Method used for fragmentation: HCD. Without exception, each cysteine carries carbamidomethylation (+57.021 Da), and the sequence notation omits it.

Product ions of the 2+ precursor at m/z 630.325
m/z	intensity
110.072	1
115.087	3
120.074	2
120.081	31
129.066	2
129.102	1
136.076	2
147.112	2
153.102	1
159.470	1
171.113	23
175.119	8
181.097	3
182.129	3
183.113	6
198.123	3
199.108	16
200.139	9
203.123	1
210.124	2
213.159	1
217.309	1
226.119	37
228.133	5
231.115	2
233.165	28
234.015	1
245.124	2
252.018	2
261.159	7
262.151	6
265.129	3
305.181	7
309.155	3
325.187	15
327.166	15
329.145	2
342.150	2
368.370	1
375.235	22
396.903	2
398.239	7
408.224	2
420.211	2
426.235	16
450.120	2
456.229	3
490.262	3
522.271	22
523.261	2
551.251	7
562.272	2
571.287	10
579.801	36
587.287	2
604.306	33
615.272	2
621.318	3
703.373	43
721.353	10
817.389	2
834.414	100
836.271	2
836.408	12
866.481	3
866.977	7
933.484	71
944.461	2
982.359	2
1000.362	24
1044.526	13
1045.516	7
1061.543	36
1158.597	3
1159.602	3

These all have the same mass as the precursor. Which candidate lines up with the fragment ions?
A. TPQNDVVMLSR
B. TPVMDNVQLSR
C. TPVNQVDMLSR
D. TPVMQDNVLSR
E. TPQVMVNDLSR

E, sequence TPQVMVNDLSR. How many b and y ions match? 9 for A, 7 for B, 7 for C, 8 for D and 14 for E.

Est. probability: 99%
Ion assignments: 175.12 (y(1)), 262.15 (y(2)), 375.24 (y(3)), 490.26 (y(4)), 604.31 (y(5)), 703.37 (y(6)), 834.41 (y(7)), 933.48 (y(8)), 1061.54 (y(9)), 1158.60 (y(10)), 579.80 (y(10)^2+), 199.11 (b(2)), 327.17 (b(3)), 426.24 (b(4)), 245.12 (y(2)-NH3), 817.39 (y(7)-NH3), 522.27 (y(9)-H2O^2+), 571.29 (y(10)-NH3^2+), 181.10 (b(2)-H2O), 309.16 (b(3)-H2O), 408.22 (b(4)-H2O), 171.11 (a(2)), 398.24 (a(4)), 621.32 (parent-H2O^2+), 198.12 (int. PQ-CO), 200.14 (int. QV-CO), 203.12 (int. VM-CO), 226.12 (int. PQ), 228.13 (int. QV), 231.12 (int. VM), 325.19 (int. PQV), 329.15 (int. VND), 456.23 (int. PQVM), 1159.60 (y(10) M+1)